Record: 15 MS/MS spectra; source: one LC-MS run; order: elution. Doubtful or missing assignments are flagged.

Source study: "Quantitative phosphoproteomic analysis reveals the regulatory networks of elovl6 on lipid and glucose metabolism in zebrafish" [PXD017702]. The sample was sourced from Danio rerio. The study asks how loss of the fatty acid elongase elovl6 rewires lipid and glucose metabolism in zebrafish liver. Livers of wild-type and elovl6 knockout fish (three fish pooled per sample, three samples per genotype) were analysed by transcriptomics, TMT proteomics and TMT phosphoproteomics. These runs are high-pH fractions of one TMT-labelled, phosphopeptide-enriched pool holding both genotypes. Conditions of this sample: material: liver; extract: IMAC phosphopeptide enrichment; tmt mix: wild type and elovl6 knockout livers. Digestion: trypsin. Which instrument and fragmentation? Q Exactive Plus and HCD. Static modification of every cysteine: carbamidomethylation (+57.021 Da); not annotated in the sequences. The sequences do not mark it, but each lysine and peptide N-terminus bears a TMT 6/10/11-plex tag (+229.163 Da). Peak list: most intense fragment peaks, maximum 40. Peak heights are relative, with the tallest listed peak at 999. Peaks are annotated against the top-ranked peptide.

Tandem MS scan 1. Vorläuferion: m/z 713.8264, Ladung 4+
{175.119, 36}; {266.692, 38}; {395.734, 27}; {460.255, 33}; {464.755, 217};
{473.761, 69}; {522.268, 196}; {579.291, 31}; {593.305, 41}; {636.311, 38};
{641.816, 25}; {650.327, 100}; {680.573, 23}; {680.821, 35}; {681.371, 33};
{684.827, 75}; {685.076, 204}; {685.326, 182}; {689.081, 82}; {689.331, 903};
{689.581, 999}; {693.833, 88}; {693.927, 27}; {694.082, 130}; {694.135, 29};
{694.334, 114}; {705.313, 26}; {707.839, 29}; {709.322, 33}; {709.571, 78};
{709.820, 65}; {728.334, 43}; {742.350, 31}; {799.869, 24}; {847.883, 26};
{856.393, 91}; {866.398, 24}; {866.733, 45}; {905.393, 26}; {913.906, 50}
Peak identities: y1 (175.12) | y2 2+ (266.69) | y4 2+ (395.73) | y5 2+ (460.26) | y7 2+ (593.31) | y8 2+ (650.33) | y9 2+ (707.84) | b6 2+ (464.76) | b7 2+ (522.27) | b8 2+ (579.29) | b9 2+ (636.31) | y8-NH3 2+ (641.82) | y10-H3PO4 2+ (742.35) | y12-H3PO4 2+ (856.39) | y13-H3PO4 2+ (913.91) | b11-H3PO4 2+ (728.33) | p-H3PO4 4+ (689.33) | p-H2O 4+ (709.32) | p-NH3 4+ (709.57) | p-H3PO4 4+ iso1 (689.58) | p-NH3 4+ iso1 (709.82)
Peptide call: LRAENDN[+0.9840]NNS[+79.9663]DNHEEEEKR, probability 90%
PTMs: deamidation on N7 and phosphorylation on S10
Explained intensity: 71%

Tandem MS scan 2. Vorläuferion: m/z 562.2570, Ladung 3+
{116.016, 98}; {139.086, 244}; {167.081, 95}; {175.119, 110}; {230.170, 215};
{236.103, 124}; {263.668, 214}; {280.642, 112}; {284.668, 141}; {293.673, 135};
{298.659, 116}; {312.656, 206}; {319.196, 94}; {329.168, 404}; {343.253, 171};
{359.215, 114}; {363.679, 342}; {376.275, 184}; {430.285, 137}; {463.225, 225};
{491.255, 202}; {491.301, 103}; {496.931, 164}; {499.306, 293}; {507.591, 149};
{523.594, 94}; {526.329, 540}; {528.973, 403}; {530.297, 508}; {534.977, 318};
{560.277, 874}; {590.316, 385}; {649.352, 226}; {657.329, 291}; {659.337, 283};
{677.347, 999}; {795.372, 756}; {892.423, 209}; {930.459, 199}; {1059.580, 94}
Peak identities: y1 (175.12) | y5 (463.23) | y6 (560.28) | y6 2+ (280.64) | y7 (657.33) | y7 2+ (329.17) | b1 (343.25) | b2 (430.29) | b3 (590.32) | b4 (677.35) | y8-H3PO4 2+ (363.68) | b4-H2O (659.34) | b7-H3PO4 (930.46) | a4 (649.35) | cleaved tag (230.17)
Peptide call: ISCSPSS[+79.9663]PPSSGGR, probability 95%; else ISCSPS[+79.9663]SPPSSGGR, probability 5%
PTMs: phosphorylation on S7
Explained intensity: 47%
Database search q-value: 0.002

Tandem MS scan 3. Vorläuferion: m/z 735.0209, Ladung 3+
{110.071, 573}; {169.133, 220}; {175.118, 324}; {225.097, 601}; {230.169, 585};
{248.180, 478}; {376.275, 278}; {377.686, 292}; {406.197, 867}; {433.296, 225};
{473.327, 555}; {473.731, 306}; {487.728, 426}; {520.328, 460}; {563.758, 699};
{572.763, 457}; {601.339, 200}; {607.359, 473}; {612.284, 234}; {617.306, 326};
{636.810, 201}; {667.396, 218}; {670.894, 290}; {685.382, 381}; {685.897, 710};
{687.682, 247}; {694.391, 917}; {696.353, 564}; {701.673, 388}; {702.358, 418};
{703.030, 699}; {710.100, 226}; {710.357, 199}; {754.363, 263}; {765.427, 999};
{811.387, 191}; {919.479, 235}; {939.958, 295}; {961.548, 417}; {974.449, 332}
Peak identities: y1 (376.28) | y2 (433.30) | y3 (520.33) | y4 (607.36) | y5 (694.39) | y6 (765.43) | y8 (961.55) | b9-H3PO4 2+ (572.76) | p-H3PO4 3+ (702.36) | imm(H) (110.07) | cleaved tag (230.17)
Peptide call: T[+79.9663]GNN[+0.9840]HGYTSPVASSSGK, probability 45%; else T[+79.9663]GN[+0.9840]NHGYTSPVASSSGK, probability 25%; else TGNNHGY[+79.9663]TSPVASSSGK at M+1, probability 10%; else TGNNHGYTS[+79.9663]PVASSSGK at M+1, probability 5%

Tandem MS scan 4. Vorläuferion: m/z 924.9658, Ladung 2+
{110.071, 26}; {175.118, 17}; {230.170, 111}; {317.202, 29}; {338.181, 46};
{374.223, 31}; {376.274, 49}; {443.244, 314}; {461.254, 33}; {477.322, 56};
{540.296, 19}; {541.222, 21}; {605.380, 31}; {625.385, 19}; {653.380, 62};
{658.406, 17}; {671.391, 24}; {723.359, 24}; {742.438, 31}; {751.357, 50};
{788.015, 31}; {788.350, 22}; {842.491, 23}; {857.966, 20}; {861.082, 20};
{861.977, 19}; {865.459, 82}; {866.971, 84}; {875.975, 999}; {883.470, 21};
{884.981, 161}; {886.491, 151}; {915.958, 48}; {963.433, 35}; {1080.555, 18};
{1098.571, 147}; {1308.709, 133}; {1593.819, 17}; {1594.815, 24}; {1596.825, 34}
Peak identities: y1 (376.27) | y2 (477.32) | y3 (605.38) | y4 (742.44) | y6 (886.49) | y8 (1098.57) | y10 (1308.71) | b1 (317.20) | b2 (374.22) | b3 (541.22) | b5 (751.36) | b7 (963.43) | y8-H2O (1080.56) | b3-H3PO4 (443.24) | b4-H3PO4 (540.30) | b5-H3PO4 (653.38) | b7-H3PO4 (865.46) | a5 (723.36) | p-H3PO4 2+ (875.98) | p-H2O 2+ (915.96) | imm(H) (110.07) | cleaved tag (230.17)
Peptide call: SGS[+79.9663]PLPN[+0.9840]GSHQTK, probability 90%
PTMs: phosphorylation on S3 and deamidation on N7
Explained intensity: 80%

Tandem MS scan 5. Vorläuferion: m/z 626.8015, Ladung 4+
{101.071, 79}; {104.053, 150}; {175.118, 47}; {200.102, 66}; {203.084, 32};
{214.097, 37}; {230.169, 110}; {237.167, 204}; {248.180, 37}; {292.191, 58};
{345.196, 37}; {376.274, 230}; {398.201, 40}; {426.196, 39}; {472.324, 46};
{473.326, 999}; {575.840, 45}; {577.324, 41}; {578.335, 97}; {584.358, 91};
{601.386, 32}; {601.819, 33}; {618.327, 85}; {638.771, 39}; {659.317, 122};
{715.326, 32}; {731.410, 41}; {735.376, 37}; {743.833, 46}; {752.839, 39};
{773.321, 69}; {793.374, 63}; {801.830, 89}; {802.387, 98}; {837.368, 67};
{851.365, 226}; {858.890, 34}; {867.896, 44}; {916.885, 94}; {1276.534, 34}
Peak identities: y1 (376.27) | y2 (473.33) | y2 2+ (237.17) | y3 (601.39) | b1 (345.20) | b10 (1276.53) | b10 2+ (638.77) | b13 2+ (773.32) | b14 2+ (801.83) | b15 2+ (851.37) | b16 2+ (916.89) | y3-NH3 (584.36) | b5-H3PO4 (659.32) | b14-H3PO4 2+ (752.84) | b16-H3PO4 2+ (867.90) | int AQ (200.10) | int MA (203.08) | int PGN[+0.9840]GV (426.20) | imm(Q) (101.07) | imm(M) (104.05) | cleaved tag (230.17)
Peptide call: DGTSS[+79.9663]PTSPHPGN[+0.9840]GVMAQPK, probability 90%
PTMs: phosphorylation on S5 and deamidation on N13
Explained intensity: 74%

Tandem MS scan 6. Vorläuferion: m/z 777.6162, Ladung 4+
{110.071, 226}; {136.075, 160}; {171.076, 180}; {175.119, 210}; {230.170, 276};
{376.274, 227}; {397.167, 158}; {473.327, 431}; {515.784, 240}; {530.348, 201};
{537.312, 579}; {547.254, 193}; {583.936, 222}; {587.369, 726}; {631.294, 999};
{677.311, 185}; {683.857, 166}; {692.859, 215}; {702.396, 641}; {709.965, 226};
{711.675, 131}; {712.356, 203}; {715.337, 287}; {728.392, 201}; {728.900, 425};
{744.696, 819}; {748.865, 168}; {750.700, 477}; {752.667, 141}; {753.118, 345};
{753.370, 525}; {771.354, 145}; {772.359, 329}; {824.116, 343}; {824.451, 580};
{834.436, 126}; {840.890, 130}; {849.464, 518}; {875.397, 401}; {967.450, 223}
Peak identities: y1 (376.27) | y2 (473.33) | y3 (530.35) | y4 (587.37) | y5 (702.40) | y6 (849.46) | y14 3+ (583.94) | b3 (547.25) | b9 2+ (631.29) | b11 2+ (715.34) | b12 2+ (772.36) | b13 2+ (840.89) | p-H3PO4 4+ (753.12) | imm(H) (110.07) | cleaved tag (230.17) | p-H3PO4 4+ iso1 (753.37)
Peptide call: SDDQSIRDDPANHS[+79.9663]PNSLFN[+0.9840]GGPK, probability 90%
PTMs: phosphorylation on S14 and deamidation on N20
Explained intensity: 48%

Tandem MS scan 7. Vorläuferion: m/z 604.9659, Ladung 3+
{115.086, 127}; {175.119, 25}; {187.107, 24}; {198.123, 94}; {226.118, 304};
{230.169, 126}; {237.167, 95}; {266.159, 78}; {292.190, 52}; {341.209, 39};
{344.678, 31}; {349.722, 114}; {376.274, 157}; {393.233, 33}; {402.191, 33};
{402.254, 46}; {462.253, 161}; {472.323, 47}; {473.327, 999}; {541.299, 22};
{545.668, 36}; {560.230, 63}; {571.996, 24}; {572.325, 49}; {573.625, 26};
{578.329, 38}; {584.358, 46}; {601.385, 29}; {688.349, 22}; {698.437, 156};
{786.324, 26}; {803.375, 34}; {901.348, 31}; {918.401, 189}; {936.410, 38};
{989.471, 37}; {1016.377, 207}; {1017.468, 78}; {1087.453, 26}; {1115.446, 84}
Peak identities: y1 (376.27) | y2 (473.33) | y2 2+ (237.17) | y3 (601.39) | y4 (698.44) | y4 2+ (349.72) | b1 (393.23) | b2 (560.23) | b4 (786.32) | b5 (901.35) | b6 (1016.38) | b7 (1115.45) | y3-NH3 (584.36) | y4-NH3 2+ (341.21) | b2-H3PO4 (462.25) | b4-H3PO4 (688.35) | b5-H3PO4 (803.38) | b6-H3PO4 (918.40) | b7-H3PO4 (1017.47) | a7 (1087.45) | int PQ-CO (198.12) | int PQ (226.12) | cleaved tag (230.17)
Peptide call: YS[+79.9663]PEDDVPQPK, probability 99%
PTMs: phosphorylation on S2
Explained intensity: 81%
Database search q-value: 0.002

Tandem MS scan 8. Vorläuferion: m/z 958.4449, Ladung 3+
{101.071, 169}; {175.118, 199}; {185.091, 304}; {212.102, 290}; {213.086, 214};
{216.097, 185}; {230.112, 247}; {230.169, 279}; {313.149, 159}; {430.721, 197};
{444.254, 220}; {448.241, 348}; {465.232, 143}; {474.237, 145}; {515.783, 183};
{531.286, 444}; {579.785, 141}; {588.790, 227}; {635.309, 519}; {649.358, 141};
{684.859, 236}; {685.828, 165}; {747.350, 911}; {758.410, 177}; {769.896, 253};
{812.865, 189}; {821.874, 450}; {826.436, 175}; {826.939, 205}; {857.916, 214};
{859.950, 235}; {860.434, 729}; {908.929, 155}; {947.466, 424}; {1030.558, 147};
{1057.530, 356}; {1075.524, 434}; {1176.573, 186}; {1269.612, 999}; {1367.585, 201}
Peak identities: none
Peptide call: unknown

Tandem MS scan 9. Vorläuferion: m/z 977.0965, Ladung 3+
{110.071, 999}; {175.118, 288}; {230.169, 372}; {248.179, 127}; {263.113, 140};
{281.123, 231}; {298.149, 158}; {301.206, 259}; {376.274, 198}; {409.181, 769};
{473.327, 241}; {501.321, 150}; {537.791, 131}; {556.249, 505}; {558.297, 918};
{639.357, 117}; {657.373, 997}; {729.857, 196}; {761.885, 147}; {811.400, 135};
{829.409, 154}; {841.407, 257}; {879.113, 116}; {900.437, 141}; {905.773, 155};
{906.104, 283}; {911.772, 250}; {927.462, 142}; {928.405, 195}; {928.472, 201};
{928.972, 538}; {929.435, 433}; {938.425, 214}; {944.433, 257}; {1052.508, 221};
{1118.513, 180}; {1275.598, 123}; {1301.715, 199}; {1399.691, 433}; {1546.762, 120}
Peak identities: y1 (175.12) | y6 (558.30) | y9 (829.41) | b1 (301.21) | b3 (501.32) | b12 2+ (729.86) | y9-H2O (811.40) | y12-H3PO4 (1052.51) | b5-H3PO4 (657.37) | b15-H3PO4 2+ (841.41) | a3 (473.33) | p-H3PO4 3+ (944.43) | imm(H) (110.07) | cleaved tag (230.17)
Peptide call: ASLSS[+79.9663]PPTASLHPGS[+79.9663]PGS[+79.9663]PSSPGTGAR, probability 45%; else ASLSS[+79.9663]PPTASLHPGS[+79.9663]PGSPSS[+79.9663]PGTGAR, probability 15%; else ASLS[+79.9663]SPPTASLHPGS[+79.9663]PGS[+79.9663]PSSPGTGAR, probability 10%

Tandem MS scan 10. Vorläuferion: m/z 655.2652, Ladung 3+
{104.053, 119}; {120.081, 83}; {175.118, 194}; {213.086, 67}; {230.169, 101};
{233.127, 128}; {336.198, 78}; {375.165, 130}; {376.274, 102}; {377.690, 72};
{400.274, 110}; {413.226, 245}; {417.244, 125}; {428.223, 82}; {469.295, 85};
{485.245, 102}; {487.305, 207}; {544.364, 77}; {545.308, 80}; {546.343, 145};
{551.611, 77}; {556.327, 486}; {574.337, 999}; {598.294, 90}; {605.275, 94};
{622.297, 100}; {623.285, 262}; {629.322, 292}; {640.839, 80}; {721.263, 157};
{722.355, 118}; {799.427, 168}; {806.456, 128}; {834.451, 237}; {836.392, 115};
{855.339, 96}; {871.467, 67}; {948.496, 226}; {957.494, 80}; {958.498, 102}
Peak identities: y1 (175.12) | b2 (400.27) | b3 (487.31) | b4 (574.34) | b6 (834.45) | b7 (948.50) | y4-H3PO4 (428.22) | y5-H3PO4 (485.25) | b3-H2O (469.30) | b4-H2O (556.33) | a4 (546.34) | a6 (806.46) | int PYN (375.17) | cleaved tag (230.17)
Peptide call: GISSPYNVS[+79.9663]S[+79.9663]GPSS[+79.9663]R, probability 60%; else GISSPYNVS[+79.9663]S[+79.9663]GPS[+79.9663]SR, probability 40%

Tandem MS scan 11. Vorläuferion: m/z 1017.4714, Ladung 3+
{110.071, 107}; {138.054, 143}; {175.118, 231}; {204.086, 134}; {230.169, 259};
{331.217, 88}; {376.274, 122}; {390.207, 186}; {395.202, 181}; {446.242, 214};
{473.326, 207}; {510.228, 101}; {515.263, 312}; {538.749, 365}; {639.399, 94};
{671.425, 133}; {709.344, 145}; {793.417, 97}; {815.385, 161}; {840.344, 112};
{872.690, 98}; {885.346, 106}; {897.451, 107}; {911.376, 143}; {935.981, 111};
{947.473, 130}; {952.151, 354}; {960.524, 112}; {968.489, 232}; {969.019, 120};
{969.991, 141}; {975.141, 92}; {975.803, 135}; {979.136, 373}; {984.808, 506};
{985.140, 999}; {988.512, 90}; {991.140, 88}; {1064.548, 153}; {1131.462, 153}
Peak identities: y1 (175.12) | y3 (390.21) | y8 (947.47) | b1 (331.22) | b2 (446.24) | y12-H3PO4 2+ (793.42) | y15-H3PO4 2+ (935.98) | y18-H3PO4 2+ (1064.55) | b3-H3PO4 (515.26) | p-H3PO4 3+ (984.81) | cleaved tag (230.17) | p-H3PO4 3+ iso1 (985.14)
Peptide call: TDS[+79.9663]PN[+0.9840]GSLPSTPKS[+79.9663]DSELLDSQR, probability 75%; else TDS[+79.9663]PNGSLPSTPKS[+79.9663]DSELLDSQR at M+1, probability 10%

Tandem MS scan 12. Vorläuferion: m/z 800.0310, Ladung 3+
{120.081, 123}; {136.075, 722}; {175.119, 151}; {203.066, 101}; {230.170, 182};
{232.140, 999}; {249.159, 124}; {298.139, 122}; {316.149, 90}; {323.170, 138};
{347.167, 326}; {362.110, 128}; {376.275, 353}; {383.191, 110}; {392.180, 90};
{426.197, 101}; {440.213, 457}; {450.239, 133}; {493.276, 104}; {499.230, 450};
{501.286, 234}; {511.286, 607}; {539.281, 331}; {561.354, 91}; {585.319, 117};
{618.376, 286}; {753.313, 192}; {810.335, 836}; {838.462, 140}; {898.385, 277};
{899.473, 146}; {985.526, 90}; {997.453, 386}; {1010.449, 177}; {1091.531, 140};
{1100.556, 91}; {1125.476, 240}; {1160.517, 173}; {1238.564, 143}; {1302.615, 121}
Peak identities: y1 (175.12) | y2 (232.14) | y3 (347.17) | y6 (753.31) | y7 (810.34) | y9 (1010.45) | y10 (1125.48) | y11 (1238.56) | b6 (898.39) | b7 (997.45) | b8 (1160.52) | b4-H3PO4 (585.32) | b7-H3PO4 (899.47) | int DS (203.07) | int LDS-H2O (298.14) | int LDS (316.15) | int YLD (392.18) | imm(Y) (136.08) | cleaved tag (230.17)
Peptide call: ASS[+79.9663]QTNVYLDSIGYQDN[+0.9840]GR, probability 80%

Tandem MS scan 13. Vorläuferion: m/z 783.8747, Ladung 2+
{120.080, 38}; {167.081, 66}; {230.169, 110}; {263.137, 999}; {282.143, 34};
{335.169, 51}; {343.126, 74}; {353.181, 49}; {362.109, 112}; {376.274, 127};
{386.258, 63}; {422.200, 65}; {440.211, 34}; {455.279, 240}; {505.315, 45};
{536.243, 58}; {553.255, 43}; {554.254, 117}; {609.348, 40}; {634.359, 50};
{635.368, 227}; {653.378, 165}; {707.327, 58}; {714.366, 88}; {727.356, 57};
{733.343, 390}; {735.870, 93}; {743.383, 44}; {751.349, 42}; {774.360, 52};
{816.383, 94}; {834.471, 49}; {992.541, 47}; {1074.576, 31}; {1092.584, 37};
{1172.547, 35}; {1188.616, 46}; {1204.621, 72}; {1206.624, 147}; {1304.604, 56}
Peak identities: y2 (263.14) | y8 (816.38) | b2 (386.26) | b3 (553.26) | b5 (751.35) | b11 (1304.60) | b3-H3PO4 (455.28) | b5-H3PO4 (653.38) | b5-H2O (733.34) | b10-H3PO4 (1092.58) | b10-H2O (1172.55) | b11-H3PO4 (1206.62) | int PPS (282.14) | int PPSA (353.18) | int PPSAS (440.21) | int PPSASN (554.25) | imm(F) (120.08) | cleaved tag (230.17)
Peptide call: GVS[+79.9663]PTPPSASNPF, probability 90%
PTMs: phosphorylation on S3
Explained intensity: 63%
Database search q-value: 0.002

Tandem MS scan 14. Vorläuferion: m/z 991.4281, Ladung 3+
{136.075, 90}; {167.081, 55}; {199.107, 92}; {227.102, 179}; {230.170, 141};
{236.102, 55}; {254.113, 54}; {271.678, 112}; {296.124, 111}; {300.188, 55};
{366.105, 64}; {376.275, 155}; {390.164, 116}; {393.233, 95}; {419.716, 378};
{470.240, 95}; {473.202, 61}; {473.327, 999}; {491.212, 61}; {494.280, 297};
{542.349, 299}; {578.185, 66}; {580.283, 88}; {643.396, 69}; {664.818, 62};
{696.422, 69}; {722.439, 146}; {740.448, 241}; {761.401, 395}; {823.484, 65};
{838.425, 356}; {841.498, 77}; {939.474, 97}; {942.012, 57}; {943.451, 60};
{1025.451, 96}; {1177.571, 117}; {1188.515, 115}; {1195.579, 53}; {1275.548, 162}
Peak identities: y1 (376.28) | y2 (473.33) | y5 (838.43) | y5 2+ (419.72) | y6 (939.47) | y6 2+ (470.24) | y9 2+ (664.82) | b1 (393.23) | b2 (494.28) | y3-H3PO4 (542.35) | y3-H3PO4 2+ (271.68) | y4-H3PO4 (643.40) | y5-H3PO4 (740.45) | y6-H3PO4 (841.50) | b5-H3PO4 (761.40) | b7-H2O (1025.45) | b8-H2O (1188.52) | b9-H3PO4 (1195.58) | b9-H2O (1275.55) | int TP (199.11) | int PE (227.10) | int PTS[+79.9663] (366.11) | int PEY (390.16) | int PEYT (491.21) | int PSS[+79.9663]PE (578.19) | imm(Y) (136.08) | cleaved tag (230.17)
Peptide call: YTPTS[+79.9663]PSYSPSS[+79.9663]PEYTPTS[+79.9663]PK, probability 50%; else YTPTS[+79.9663]PS[+79.9663]YSPSSPEYTPTS[+79.9663]PK, probability 20%; else YTPTS[+79.9663]PSYS[+79.9663]PSSPEYTPTS[+79.9663]PK, probability 10%; else YTPTS[+79.9663]PSYSPS[+79.9663]SPEYTPTS[+79.9663]PK, probability 10%

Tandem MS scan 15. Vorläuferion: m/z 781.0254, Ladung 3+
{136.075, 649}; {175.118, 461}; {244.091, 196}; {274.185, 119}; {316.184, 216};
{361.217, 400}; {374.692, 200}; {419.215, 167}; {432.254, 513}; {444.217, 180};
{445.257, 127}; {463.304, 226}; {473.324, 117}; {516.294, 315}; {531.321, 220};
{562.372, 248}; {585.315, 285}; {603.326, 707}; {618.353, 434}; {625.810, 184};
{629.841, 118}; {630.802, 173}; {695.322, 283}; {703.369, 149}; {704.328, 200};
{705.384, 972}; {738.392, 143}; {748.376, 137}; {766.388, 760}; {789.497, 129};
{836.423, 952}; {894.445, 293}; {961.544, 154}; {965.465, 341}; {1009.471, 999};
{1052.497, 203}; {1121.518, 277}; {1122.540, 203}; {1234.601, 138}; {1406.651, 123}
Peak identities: y1 (175.12) | y2 (274.19) | y3 (361.22) | y4 (432.25) | y5 (531.32) | y6 (618.35) | y7 (705.38) | y8 (836.42) | y9 (965.47) | y10 (1052.50) | b2 (445.26) | b3 (516.29) | b4 (603.33) | b5 (766.39) | b7 (894.45) | b8 (1009.47) | y11-H3PO4 (1121.52) | y12-H3PO4 (1234.60) | y14-H3PO4 (1406.65) | b4-H2O (585.32) | b5-H2O (748.38) | a5 (738.39) | int AGD (244.09) | imm(Y) (136.08)
Peptide call: SQASYAGDLS[+79.9663]SEMSSVASVR, probability 90%; else SQASYAGDLSS[+79.9663]EMSSVASVR, probability 10%
PTMs: phosphorylation on S10
Explained intensity: 77%
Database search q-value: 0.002